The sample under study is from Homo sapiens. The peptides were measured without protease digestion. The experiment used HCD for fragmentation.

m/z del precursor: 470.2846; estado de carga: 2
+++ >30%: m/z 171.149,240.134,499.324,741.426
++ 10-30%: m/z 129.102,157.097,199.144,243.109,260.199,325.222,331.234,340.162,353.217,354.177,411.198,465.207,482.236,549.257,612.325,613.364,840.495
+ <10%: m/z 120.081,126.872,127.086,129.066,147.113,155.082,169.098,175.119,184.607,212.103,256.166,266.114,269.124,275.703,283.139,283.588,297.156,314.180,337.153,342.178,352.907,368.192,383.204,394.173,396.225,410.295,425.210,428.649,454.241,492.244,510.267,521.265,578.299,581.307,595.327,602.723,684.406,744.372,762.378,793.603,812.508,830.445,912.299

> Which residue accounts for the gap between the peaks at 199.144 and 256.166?
The gap amounts to 57.022; the matching residue is glycine (G) at residue mass 57.021.

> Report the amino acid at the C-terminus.
Leucine or isoleucine, symbol L/I.

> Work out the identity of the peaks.
331.23 -> y3 +KAI, 499.32 -> y5 +AP, 684.41 -> y7 +GQ, 741.43 -> y8 +G, 840.50 -> y9 +V, 199.14 -> b2 +VV, 256.17 -> b3 +G, 396.23 -> b9-NH3^2, 171.15 -> a2, 129.10 -> int. VG-CO, 157.10 -> int. VG, 169.10 -> int. AP, 243.11 -> int. GGQ, 297.16 -> int. QAP, 342.18 -> int. VGGQ, 354.18 -> int. GQAP

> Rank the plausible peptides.
VVGGQAPKAI
Estimated probability: 0.95

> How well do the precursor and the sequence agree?
A theoretical m/z of 470.2847 puts the error at -0.3 ppm.

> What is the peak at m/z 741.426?
The ion y8 gives the peak at m/z 741.426; it corresponds to the last 8 residues (GGQAPKAI), charge 1+.